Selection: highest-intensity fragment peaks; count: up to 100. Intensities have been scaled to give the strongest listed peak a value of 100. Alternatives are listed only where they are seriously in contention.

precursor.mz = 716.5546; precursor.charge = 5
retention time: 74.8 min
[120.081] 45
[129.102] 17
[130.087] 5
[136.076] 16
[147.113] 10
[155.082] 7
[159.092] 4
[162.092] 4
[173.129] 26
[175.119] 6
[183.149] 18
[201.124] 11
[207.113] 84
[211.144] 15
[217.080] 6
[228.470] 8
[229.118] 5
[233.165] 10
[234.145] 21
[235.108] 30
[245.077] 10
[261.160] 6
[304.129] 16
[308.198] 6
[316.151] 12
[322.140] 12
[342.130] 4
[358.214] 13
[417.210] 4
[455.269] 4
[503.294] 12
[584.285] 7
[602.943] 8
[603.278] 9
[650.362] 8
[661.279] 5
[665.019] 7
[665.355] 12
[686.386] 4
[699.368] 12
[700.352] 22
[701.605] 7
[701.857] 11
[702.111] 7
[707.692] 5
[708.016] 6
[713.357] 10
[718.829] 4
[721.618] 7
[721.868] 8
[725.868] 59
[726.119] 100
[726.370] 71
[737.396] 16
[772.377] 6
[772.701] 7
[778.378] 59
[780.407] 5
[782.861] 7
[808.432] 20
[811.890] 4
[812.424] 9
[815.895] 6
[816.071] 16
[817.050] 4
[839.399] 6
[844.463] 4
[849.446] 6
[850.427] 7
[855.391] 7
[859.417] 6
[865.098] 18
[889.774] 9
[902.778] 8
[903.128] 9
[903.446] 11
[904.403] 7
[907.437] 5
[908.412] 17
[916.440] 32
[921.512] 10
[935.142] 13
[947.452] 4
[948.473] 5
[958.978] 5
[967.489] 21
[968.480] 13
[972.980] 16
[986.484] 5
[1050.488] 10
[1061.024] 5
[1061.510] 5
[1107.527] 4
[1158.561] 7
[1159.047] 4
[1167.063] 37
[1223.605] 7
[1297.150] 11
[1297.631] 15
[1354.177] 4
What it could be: {"SFSLDEPPLFIPDNIATIRREGSDHSSSFESK": "90%"}
Chemical formula: C157H240N42O54 | Bonds covered: 12 of 31 | Precursor neutral mass: 3577.737 Da | Order not fixed by the main ion series: S1-F2, L4-E6, P8-L9, P12-D13, N14-I15, A16-D24, H25-E30
Fragment matches: 147.113 -> y_1 | 234.145 -> y_2 | 908.412 -> y_8 | 947.452 -> y_17^2+ | 1061.024 -> y_19^2+ | 1167.063 -> y_21^2+ | 778.378 -> y_21^3+ | 1223.605 -> y_22^2+ | 816.071 -> y_22^3+ | 1297.150 -> y_23^2+ | 865.098 -> y_23^3+ | 935.142 -> y_25^3+ | 967.489 -> y_26^3+ | 235.108 -> b_2 | 322.140 -> b_3 | 986.484 -> b_9 | 129.102 -> y_1-H2O | 130.087 -> y_1-NH3 | 304.129 -> b_3-H2O | 417.210 -> b_4-H2O | 661.279 -> b_6-H2O | 855.391 -> b_8-H2O | 968.480 -> b_9-H2O | 207.113 -> a_2 | 308.198 -> int(PPL) | 316.151 -> int(SLD) | 342.130 -> int(DEP) | 358.214 -> int(PLF) | 455.269 -> int(PPLF) | 120.081 -> immonium F
Probable co-eluting peptide: GPLPLSSQHRGDADQASNILASFGLSAR, 4+, precursor 717.12. Ions: 155.082 -> b_2 | 175.119 -> y_1 | 503.294 -> y_5 | 650.362 -> y_6 | 737.396 -> y_7 | 808.432 -> y_8 | 921.512 -> y_9

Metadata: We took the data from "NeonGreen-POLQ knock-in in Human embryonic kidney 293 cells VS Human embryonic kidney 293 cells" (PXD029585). The origin of the sample is Homo sapiens. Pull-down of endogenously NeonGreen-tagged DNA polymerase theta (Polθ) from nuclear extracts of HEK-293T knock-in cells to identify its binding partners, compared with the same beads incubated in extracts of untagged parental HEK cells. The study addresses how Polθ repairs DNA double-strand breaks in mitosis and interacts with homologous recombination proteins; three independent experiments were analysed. Digestion protease: trypsin. Acquisition details: instrument Orbitrap Exploris 480, fragmentation HCD.